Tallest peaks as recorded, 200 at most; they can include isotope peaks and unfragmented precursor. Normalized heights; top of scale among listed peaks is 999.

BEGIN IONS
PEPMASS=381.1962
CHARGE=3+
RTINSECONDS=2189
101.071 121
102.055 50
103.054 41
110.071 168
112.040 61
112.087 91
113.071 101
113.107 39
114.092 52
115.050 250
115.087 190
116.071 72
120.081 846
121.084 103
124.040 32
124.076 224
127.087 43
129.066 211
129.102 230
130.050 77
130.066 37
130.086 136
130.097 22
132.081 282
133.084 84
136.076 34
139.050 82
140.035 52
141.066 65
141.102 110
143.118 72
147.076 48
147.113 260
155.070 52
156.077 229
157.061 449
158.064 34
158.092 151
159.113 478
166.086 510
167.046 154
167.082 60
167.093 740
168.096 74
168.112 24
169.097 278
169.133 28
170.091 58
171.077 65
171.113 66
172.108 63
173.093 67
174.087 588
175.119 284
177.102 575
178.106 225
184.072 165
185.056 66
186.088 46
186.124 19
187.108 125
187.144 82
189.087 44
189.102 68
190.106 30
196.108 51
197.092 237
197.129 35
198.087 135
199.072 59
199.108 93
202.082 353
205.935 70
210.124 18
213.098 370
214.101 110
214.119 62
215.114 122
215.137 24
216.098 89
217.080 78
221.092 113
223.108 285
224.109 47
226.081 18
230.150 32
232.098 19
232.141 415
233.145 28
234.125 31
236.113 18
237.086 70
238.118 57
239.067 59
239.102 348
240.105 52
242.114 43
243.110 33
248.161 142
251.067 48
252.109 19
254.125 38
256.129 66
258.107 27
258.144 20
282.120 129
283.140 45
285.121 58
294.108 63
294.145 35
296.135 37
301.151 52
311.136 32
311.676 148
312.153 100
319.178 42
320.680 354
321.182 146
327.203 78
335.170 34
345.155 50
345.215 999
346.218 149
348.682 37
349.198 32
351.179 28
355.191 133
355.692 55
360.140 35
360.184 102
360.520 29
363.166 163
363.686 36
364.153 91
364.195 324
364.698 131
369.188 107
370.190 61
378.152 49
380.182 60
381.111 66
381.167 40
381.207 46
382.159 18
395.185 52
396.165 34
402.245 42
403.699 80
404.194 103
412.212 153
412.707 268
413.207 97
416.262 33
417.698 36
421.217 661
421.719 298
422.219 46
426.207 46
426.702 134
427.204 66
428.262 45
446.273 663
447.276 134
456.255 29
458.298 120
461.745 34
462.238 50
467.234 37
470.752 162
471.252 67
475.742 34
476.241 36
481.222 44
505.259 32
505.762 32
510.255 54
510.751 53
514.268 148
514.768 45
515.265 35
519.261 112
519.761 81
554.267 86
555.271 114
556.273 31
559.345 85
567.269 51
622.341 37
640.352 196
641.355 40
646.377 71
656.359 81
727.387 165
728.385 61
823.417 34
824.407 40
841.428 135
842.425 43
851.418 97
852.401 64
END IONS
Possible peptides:
1. NSVNSH[Carbamidomethyl]TIGR, very likely, 90%
Mods: carbamidomethylation on H6
Molecular formula: C45H76N18O17
Precursor mass error: +2.8 ppm
Share of listed intensity explained: 32%
Bonds covered: 8 of 9
Observed mass: 1140.567 Da
Order not fixed by the main ion series: T7-I8
Fragment matches:
| m/z | ion |
|---|---|
| 110.071 | imm. H |
| 112.087 | imm. R-NH3 |
| 158.092 | y1-NH3 |
| 174.087 | a2 |
| 175.119 | y1 |
| 184.072 | b2-H2O |
| 185.056 | b2-NH3 |
| 202.082 | b2 |
| 215.114 | y2-NH3 |
| 232.141 | y2 |
| 233.145 | y2+i |
| 283.140 | b3-H2O |
| 301.151 | b3 |
| 311.676 | y5-H2O^2 |
| 320.680 | y5^2 |
| 321.182 | y5^2+i |
| 355.191 | y6-H2O^2 |
| 355.692 | y6-H2O^2+i |
| 364.195 | y6^2 |
| 364.698 | y6^2+i |
| 378.152 | int NSH[Carbamidomethyl]-H2O |
| 396.165 | int NSH[Carbamidomethyl] |
| 412.212 | y7-H2O^2 |
| 412.707 | y7-NH3^2 |
| 413.207 | y7-NH3^2+i |
| 421.217 | y7^2 |
| 421.719 | y7^2+i |
| 422.219 | y7^2+2i |
| 428.262 | y4-H2O |
| 446.273 | y4 |
| 447.276 | y4+i |
| 461.745 | y8-H2O^2 |
| 462.238 | y8-NH3^2 |
| 470.752 | y8^2 |
| 471.252 | y8^2+i |
| 505.259 | y9-H2O^2 |
| 505.762 | y9-H2O^2+i |
| 514.268 | y9^2 |
| 514.768 | y9^2+i |
| 515.265 | y9^2+2i |
| 622.341 | y5-H2O |
| 640.352 | y5 |
| 641.355 | y5+i |
| 727.387 | y6 |
| 728.385 | y6+i |
| 823.417 | y7-H2O |
| 824.407 | y7-NH3 |
| 841.428 | y7 |
| 842.425 | y7+i |

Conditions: This sample is of Homo sapiens origin. Sample conditions: material: skin stratum corneum (tape strip); clinical group: normal skin. Digestion: trypsin. Acquired on Q Exactive with HCD.